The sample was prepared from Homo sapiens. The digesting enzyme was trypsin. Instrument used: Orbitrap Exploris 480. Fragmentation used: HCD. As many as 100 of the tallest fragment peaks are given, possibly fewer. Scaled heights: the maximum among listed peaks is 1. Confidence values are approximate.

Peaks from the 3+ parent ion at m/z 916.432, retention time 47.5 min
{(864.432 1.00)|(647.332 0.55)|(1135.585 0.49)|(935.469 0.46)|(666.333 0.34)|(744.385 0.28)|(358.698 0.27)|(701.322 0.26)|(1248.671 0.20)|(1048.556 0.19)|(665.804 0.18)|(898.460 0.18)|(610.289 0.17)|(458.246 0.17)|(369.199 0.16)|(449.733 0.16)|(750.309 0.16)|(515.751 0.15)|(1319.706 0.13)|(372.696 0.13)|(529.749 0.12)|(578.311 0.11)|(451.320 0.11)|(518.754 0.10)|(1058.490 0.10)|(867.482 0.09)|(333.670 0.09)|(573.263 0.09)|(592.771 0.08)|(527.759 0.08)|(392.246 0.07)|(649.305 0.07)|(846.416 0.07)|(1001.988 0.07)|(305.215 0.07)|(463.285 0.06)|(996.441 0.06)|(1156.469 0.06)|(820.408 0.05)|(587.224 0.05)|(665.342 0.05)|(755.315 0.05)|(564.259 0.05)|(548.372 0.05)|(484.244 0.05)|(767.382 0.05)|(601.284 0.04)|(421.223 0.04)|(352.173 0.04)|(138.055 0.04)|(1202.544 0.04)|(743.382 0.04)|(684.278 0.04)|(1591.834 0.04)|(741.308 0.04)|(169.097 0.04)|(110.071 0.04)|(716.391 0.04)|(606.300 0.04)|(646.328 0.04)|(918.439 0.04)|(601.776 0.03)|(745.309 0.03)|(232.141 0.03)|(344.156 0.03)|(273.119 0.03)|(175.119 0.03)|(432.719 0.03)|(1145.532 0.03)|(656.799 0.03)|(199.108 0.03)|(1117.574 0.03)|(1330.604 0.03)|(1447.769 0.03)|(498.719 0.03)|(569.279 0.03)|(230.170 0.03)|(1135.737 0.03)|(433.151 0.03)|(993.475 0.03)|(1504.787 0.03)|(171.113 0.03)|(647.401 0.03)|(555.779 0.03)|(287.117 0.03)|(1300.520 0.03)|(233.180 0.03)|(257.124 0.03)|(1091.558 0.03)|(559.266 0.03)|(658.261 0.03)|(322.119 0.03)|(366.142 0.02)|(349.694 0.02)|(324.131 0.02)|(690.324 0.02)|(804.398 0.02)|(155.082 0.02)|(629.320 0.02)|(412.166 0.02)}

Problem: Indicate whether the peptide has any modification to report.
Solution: Yes. To report: a TMTpro tag on the N-terminus, phosphorylation on S4 and carbamidomethylation on C8.

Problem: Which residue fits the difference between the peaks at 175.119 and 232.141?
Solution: Between the peaks lies a gap of 57.022, matching glycine (G), for which the residue mass is 57.021.

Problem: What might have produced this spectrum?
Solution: [+304.2071]-SADS[+79.9663]PPGC[+57.0215]SGQALSLAPTPAEHGR
Confidence: near certain

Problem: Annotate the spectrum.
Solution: 110.071 imm(H); 155.082 internal-PG; 169.097 internal-AP; 171.113 internal-PT-CO; 175.119 y1; 199.108 internal-PT; 232.141 y2; 257.124 internal-GQA; 273.119 internal-SGQ; 305.215 whole tag; 324.131 internal-EHG; 333.670 y6 2+; 344.156 internal-SGQA; 352.173 y3-NH3; 369.199 y3; 392.246 b1; 412.166 internal-PPGC[+57.0215]; 432.719 y8 2+; 433.151 internal-C[+57.0215]SGQ; 463.285 b2; 569.279 y5; 578.311 b3; 587.224 internal-PGC[+57.0215]SGQ; 647.332 b4-H3PO4; 649.305 y6-NH3; 666.333 y6; 744.385 b5-H3PO4; 745.309 b4; 767.382 y7; 846.416 y8-H2O; 864.432 y8; 898.460 b7-H3PO4; 918.439 y9-NH3; 935.469 y9; 993.475 y20-NH3 2+; 996.441 b7; 1001.988 y20 2+; 1048.556 y10; 1058.490 b8-H3PO4; 1117.574 y11-H2O; 1135.585 y11; 1145.532 b9-H3PO4; 1156.469 b8; 1202.544 b10-H3PO4; 1248.671 y12; 1300.520 b10; 1319.706 y13; 1330.604 b11-H3PO4; 1447.769 y14; 1504.787 y15; 1591.834 y16